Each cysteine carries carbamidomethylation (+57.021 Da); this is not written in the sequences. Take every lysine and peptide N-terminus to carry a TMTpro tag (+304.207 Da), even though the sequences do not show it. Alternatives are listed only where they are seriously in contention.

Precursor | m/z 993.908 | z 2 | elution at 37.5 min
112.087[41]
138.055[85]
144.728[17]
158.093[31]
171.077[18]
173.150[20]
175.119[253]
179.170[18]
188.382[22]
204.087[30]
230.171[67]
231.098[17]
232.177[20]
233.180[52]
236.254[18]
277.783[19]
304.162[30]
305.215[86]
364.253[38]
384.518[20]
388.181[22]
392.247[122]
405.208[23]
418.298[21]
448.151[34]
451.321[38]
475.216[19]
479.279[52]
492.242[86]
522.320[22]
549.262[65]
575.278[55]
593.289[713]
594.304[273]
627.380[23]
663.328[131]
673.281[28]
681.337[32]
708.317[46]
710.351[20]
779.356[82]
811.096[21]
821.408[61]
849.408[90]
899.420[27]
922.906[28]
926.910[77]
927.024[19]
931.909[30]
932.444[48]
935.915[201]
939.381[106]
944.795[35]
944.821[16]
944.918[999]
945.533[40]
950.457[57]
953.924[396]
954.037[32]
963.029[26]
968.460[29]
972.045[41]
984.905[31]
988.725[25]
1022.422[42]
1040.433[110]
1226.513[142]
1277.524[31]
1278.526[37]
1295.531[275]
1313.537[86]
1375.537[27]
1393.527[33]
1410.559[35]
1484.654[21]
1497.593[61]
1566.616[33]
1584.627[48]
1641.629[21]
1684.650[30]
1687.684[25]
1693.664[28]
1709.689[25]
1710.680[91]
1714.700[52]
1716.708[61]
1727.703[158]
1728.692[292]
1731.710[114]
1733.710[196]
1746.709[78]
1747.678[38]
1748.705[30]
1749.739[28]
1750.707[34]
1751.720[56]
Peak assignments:
175.119  y(1) +R
304.162  y(2) +E
405.208  y(3) +T
492.242  y(4) +S
593.289  y(5) +T
708.317  y(6) +D
779.356  y(7) +A
939.381  y(8) +C
1040.433  y(9) +T
1226.513  y(10) +W
392.247  b(1) +S
479.279  b(2) +S
594.304  b(3) +D
158.093  y(1)-NH3
388.181  y(3)-NH3
475.216  y(4)-NH3
575.278  y(5)-H2O
1022.422  y(9)-H2O
1295.531  y(11)-H3PO4
1410.559  y(12)-H3PO4
1497.593  y(13)-H3PO4
663.328  b(4)-H3PO4
849.408  b(5)-H3PO4
950.457  b(6)-H3PO4
364.253  a(1)
944.918  prec-H3PO4++
984.905  prec-H2O++
231.098  int(TE)
448.151  int(TCAD)
112.087  immonium R-NH3
305.215  whole tag
Plausible peptides:
* SSDS[Phospho]WTCADTSTER	0.98
Modified residues: phosphorylation on S4
Molecular formula: C70[13C]7H121N20[15N]2O35PS
Intensity explained: 54%
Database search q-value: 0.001
Protein match: ADP-ribosylation factor GTPase-activating protein 1 (ARFGAP1, Q8N6T3)
Position in protein: 345-358
Species: Homo sapiens
Neutral mass: 1985.801 Da
Termini: one end was not made by the enzyme
Stretches of unproven order: none

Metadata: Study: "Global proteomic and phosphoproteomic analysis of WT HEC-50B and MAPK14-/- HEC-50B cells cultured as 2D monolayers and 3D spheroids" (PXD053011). Source organism: Homo sapiens. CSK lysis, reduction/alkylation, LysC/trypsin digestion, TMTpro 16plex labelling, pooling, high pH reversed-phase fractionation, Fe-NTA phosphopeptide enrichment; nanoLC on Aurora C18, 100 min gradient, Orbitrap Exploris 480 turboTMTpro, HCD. Recorded for this sample: strain: HEC-50B; material: cells; time: 12 days culture; extract: phosphopeptides (Fe-NTA enrichment); mixed conditions: wild type and MAPK14 knockout, 2D monolayer and 3D spheroid; fraction: 3. Peptides were generated by digestion with trypsin. MS2 spectra: HCD, acquired on Orbitrap Exploris 480.